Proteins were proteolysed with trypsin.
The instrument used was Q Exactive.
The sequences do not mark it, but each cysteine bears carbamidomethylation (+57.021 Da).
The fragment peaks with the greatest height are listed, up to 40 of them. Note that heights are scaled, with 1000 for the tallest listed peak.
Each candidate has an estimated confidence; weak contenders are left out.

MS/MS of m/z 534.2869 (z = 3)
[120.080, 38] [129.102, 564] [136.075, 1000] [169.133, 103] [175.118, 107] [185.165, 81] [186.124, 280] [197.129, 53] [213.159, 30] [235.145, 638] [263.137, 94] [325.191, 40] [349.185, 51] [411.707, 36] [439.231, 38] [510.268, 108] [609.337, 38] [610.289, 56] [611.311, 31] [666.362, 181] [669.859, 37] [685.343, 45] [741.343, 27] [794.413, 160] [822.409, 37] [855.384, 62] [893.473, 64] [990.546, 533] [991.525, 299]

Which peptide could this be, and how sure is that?
YVYGKPVQGVAYTR (99%)

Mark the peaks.
imm(Y) = 136.075 | a2 = 235.145 | y9 = 990.546 | int. GK = 186.124 | y6 = 666.362 | y7 = 794.413 | y4 = 510.268 | y1 = 175.118 | int. PV-CO = 169.133 | b2 = 263.137 | y8 = 893.473 | int. PV = 197.129 | int. YGK = 349.185 | y3 = 439.231 | y5 = 609.337 | y12(2+) = 669.859 | b5 = 611.311